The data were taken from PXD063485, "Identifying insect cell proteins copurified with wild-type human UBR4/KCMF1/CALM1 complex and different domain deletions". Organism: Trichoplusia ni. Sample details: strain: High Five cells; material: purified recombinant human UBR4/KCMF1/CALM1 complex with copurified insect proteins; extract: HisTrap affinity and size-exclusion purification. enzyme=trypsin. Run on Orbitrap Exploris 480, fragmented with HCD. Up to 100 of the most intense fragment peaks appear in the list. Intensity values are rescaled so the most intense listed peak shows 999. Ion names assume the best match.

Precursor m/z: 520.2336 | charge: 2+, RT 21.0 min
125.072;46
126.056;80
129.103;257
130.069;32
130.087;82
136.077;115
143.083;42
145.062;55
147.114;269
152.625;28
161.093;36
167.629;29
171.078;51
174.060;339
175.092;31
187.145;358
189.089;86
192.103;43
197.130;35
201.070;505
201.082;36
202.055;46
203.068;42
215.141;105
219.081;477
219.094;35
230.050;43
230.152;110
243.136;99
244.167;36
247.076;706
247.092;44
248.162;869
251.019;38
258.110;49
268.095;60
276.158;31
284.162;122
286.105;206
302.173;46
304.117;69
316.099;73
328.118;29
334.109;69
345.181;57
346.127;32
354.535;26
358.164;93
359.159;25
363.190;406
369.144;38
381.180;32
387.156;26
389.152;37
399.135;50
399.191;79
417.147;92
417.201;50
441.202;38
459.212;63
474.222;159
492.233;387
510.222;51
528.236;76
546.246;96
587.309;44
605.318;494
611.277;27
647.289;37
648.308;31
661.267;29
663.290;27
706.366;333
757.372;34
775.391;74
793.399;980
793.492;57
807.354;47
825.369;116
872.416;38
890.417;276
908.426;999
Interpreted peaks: {"y1-H2O": 129.10, "y1-NH3": 130.09, "y1": 147.11, "internal ST-CO": 161.09, "internal ST-H2O": 171.08, "internal TL-CO": 187.15, "internal ST": 189.09, "internal TL-H2O": 197.13, "internal DS": 203.07, "internal TL": 215.14, "a2": 219.08, "y2-H2O": 230.15, "internal LE": 243.14, "b2": 247.08, "y2": 248.16, "internal STL-H2O": 284.16, "internal DST-H2O": 286.11, "internal STL": 302.17, "internal DST": 304.12, "b3-H2O": 316.10, "internal EDT-H2O": 328.12, "b3": 334.11, "y3-H2O": 345.18, "internal EDT": 346.13, "internal LED": 358.16, "y3": 363.19, "b4-H2O": 417.15, "internal DSTL": 417.20, "internal TLED": 459.21, "y4-H2O": 474.22, "y4": 492.23, "y5-H2O": 587.31, "y5": 605.32, "y6": 706.37, "y7-H2O": 775.39, "y7": 793.40, "y8-H2O": 890.42, "y8": 908.43}
Candidates, best first: {"MDSTLEDTK": 0.99}
PTMs: none
Precursor error: -1.2 ppm
Explained intensity: 76%
Source protein: Tight junction protein ZO-1-like isoform X1 (LOC113499368, A0A7E5W4N3)
Protein's organism: Trichoplusia ni
Neutral mass: 1038.453 Da
Order not fixed by the main ion series: none